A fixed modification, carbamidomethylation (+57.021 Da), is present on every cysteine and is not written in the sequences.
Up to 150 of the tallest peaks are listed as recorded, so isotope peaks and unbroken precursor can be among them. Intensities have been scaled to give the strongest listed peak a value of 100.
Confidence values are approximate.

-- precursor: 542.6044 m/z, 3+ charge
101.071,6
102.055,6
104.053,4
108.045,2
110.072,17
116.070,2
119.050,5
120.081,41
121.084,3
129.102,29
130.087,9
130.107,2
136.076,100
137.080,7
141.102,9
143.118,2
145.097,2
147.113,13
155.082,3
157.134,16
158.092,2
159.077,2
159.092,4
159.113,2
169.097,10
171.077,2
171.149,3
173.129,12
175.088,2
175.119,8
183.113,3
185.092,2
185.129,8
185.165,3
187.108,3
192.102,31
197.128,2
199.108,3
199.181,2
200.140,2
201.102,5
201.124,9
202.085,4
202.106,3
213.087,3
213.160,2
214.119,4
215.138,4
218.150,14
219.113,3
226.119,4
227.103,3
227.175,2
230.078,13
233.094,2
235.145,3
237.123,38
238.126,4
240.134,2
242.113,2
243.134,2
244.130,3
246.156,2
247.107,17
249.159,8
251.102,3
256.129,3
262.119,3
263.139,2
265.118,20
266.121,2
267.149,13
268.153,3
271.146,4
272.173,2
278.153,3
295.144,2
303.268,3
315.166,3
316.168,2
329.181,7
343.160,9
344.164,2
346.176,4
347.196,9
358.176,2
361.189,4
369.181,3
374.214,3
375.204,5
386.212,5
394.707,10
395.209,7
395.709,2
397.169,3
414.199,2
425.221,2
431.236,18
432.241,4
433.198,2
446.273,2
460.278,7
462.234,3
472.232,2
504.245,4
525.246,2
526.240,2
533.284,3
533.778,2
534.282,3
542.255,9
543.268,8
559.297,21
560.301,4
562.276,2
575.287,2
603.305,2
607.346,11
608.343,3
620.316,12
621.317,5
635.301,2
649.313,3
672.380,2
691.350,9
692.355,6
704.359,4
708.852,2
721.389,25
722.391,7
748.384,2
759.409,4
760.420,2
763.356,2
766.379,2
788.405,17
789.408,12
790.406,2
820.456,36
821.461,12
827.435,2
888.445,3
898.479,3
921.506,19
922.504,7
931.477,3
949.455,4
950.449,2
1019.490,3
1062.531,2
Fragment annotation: 101.071: immonium Q, 102.055: immonium E, 104.053: immonium M, 136.076: immonium Y, 137.080: immonium Y isotope, 157.134: a2, 158.092: y1-NH3, 175.119: y1, 185.129: b2, 246.156: y2, 329.181: int(SIQ), 374.214: y4, 431.236: y5, 432.241: y5 isotope, 559.297: y6, 560.301: y6 isotope, 672.380: y7, 759.409: y8, 888.445: y9, 1019.490: y10
Hits: {"ALYSTAMESIQGGAAR": "99%"}
Modified residues: none
Calculated mass: 1624.7879 Da
Precursor error: +2.1 ppm
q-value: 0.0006
Organism: Homo sapiens
Neutral mass: 1624.791 Da
Likely also present: YTVNFLEAK/2 at m/z 542.79, with 147.113: y1, 218.150: y2, 265.118: b2, 460.278: y4, 607.346: y5, 721.389: y6, 820.456: y7, 921.506: y8

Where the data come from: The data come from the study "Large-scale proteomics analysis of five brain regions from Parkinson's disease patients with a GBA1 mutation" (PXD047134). The origin of the sample is Homo sapiens. Sample conditions: material: brain tissue; clinical group: idiopathic Parkinson's disease. Protein cleavage by trypsin. Fragmentation by HCD; spectra measured on Q Exactive HF.